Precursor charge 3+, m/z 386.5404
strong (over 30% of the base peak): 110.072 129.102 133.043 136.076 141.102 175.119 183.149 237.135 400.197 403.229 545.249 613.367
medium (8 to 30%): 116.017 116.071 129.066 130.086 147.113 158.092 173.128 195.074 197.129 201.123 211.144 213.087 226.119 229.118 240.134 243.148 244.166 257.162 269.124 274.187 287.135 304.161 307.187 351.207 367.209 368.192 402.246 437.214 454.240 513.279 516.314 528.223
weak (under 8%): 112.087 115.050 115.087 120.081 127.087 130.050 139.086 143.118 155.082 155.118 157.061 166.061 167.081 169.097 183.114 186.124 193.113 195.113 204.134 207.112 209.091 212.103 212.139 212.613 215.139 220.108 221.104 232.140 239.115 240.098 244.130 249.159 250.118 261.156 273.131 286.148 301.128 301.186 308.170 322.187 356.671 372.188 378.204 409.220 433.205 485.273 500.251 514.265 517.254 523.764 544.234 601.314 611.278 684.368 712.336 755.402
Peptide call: (cam)-KAQC(cam)PIVER
Probability correct: 0.70
Other possibilities: K(cam)AQC(cam)PIVER (0.15)
From protein: Small ribosomal subunit protein uS7 (RPS5, P46782)
Location: 63-71
Marked peaks (top candidate): 175.12 [y1], 304.16 [y2], 403.23 [y3], 516.31 [y4], 613.37 [y5], 307.19 [y5++], 186.12 [b1], 257.16 [b2], 193.11 [b3++], 545.25 [b4], 273.13 [b4++], 158.09 [y1-NH3], 286.15 [y2-H2O], 287.14 [y2-NH3], 240.13 [b2-NH3], 120.08 [b2-H2O++], 367.21 [b3-H2O], 368.19 [b3-NH3], 528.22 [b4-NH3], 517.25 [a4], 112.09 [imm(R-NH3)], 133.04 [imm(C(cam))]

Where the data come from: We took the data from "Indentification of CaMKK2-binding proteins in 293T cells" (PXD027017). Species sampled: Homo sapiens. Affinity pull-down of Flag-tagged CaMKK2 from 293T cells under cystine starvation to identify CaMKK2-binding proteins. Flag-CaMKK2 immunoprecipitate is compared with an empty vector Flag control. The sample: strain: HEK293T; material: cells; genotype: overexpression of Flag-CaMKK2; treatment: pull-down with bait Flag-CaMKK2; extract: anti-Flag immunoprecipitate. Peptides were generated by digestion with trypsin. Spectra were recorded on Q Exactive using HCD fragmentation.